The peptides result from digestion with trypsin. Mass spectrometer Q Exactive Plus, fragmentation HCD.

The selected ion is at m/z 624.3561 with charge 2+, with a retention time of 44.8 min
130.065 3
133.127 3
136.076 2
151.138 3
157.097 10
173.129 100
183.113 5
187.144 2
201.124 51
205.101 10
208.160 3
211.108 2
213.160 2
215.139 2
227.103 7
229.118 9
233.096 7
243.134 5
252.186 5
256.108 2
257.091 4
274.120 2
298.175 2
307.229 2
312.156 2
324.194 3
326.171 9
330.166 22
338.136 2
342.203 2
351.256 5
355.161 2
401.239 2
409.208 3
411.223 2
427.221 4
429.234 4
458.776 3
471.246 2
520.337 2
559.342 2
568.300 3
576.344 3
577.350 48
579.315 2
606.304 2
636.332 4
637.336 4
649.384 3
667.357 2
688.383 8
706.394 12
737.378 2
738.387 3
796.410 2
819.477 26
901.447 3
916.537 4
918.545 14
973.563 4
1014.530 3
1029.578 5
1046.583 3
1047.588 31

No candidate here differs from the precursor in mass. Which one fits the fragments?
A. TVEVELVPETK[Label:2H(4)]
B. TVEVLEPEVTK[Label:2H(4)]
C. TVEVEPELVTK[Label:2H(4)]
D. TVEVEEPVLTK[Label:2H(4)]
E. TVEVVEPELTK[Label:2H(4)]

B, sequence TVEVLEPEVTK[Label:2H(4)]. Matched fragment ions of the b and y series: 9 for A, 11 for B, 9 for C, 8 for D and 8 for E.

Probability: 0.99
Peaks accounted for: 151.14 y1 | 252.19 y2 | 351.26 y3 | 577.35 y5 | 706.39 y6 | 819.48 y7 | 918.55 y8 | 1047.59 y9 | 201.12 b2 | 330.17 b3 | 429.23 b4 | 133.13 y1-H2O | 559.34 y5-H2O | 688.38 y6-H2O | 401.24 y7-H2O 2+ | 1029.58 y9-H2O | 183.11 b2-H2O | 312.16 b3-H2O | 411.22 b4-H2O | 173.13 a2 | 211.11 int VE-H2O | 213.16 int VL | 215.14 int LE-CO | 227.10 int EP | 229.12 int VE | 243.13 int LE | 324.19 int EVL-H2O | 326.17 int PEV | 342.20 int EVL | 427.22 int PEVT | 471.25 int EVLE